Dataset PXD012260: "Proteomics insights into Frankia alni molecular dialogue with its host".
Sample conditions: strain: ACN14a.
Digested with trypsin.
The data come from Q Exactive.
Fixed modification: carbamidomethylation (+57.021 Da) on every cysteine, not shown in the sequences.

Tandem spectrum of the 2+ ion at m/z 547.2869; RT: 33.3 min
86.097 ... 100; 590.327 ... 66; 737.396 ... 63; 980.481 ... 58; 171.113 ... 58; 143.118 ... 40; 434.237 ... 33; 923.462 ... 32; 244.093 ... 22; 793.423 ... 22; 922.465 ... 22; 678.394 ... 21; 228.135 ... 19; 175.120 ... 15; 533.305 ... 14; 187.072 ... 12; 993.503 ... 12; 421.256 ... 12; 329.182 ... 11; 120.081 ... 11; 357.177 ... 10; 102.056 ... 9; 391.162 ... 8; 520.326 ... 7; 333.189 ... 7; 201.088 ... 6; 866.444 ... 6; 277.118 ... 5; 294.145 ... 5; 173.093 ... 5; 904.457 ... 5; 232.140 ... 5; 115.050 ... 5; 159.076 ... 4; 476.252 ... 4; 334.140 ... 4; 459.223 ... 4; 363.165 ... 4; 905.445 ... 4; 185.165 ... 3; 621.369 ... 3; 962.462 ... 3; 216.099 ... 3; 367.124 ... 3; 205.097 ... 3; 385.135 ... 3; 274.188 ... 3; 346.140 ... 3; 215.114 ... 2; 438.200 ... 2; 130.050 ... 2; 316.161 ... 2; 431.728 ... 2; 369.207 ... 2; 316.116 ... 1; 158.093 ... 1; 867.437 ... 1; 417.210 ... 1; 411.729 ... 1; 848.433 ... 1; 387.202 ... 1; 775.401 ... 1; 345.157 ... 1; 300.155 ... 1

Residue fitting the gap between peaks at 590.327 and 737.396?
The gap equals 147.069 and corresponds to phenylalanine (F), which has a residue mass of 147.068.

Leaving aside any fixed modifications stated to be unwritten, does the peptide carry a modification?
Negative.

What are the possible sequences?
* IGGEFGVTTGR	99%

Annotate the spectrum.
86.097 is L/I immonium, 102.056 is E immonium, 115.050 is internal GG, 120.081 is F immonium, 143.118 is a2, 158.093 is y1-NH3, 159.076 is internal TG, 171.113 is b2, 175.120 is y1, 187.072 is internal GE, 205.097 is internal FG, 215.114 is y2-NH3, 228.135 is b3, 232.140 is y2, 244.093 is internal GGE, 277.118 is internal EF, 316.161 is y3-NH3, 329.182 is a4, 333.189 is y3, 334.140 is internal GEF, 357.177 is b4, 391.162 is internal GGEF, 417.210 is y4-NH3, 434.237 is y4, 533.305 is y5, 590.327 is y6, 737.396 is y7, 848.433 is y8-H2O, 866.444 is y8, 905.445 is y9-H2O, 923.462 is y9, 962.462 is y10-H2O, 980.481 is y10
Likely also present: VAEDGTVFVR [z=2] - 274.188 is y2, 300.155 is b3, 421.256 is y3, 520.326 is y4, 621.369 is y5, 678.394 is y6, 793.423 is y7, 922.465 is y8, 993.503 is y9